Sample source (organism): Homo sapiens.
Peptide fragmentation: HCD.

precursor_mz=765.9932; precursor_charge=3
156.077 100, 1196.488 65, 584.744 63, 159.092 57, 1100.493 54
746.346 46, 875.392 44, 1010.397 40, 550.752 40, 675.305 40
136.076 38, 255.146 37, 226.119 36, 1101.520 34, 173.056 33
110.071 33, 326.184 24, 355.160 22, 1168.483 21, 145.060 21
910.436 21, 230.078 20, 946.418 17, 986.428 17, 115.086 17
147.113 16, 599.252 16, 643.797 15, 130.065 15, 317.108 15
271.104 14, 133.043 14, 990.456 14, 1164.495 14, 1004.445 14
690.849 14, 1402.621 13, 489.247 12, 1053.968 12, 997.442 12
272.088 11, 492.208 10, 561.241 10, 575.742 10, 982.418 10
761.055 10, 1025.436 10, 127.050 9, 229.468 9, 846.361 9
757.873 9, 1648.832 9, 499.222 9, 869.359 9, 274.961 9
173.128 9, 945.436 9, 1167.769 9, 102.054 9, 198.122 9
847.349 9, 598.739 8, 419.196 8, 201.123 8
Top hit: GDGSC(cam)DVRYWPQEAGEYAVH
Posterior probability: 99%
Modified residues: carbamidomethylation on C5
Calculated monoisotopic mass: 2294.9651 Da
Matched intensity: 68%
Bonds covered: 14 of 19
Protein: Filamin-A (FLNA, P21333)
Organism: Homo sapiens
Order taken from the database: G1-D2, D6-R8, P11-Q12, G15-E16
Peak identities: {"156.077": "y(1)", "255.146": "y(2)", "326.184": "y(3)", "489.247": "y(4)", "675.305": "y(6)", "746.346": "y(7)", "875.392": "y(8)", "1100.493": "y(10)", "550.752": "y(10)++", "643.797": "y(11)++", "910.436": "y(15)++", "990.456": "y(16)++", "173.056": "b(2)", "230.078": "b(3)", "317.108": "b(4)", "847.349": "b(8)", "1010.397": "b(9)", "1196.488": "b(10)", "598.739": "b(10)++", "986.428": "y(9)-NH3", "1025.436": "y(17)-NH3++", "1053.968": "y(18)-NH3++", "145.060": "a(2)", "1168.483": "a(10)", "198.122": "int PQ-CO", "226.119": "int PQ", "355.160": "int PQE", "102.054": "E immonium", "110.071": "H immonium", "133.043": "C(cam) immonium", "136.076": "Y immonium", "159.092": "W immonium"}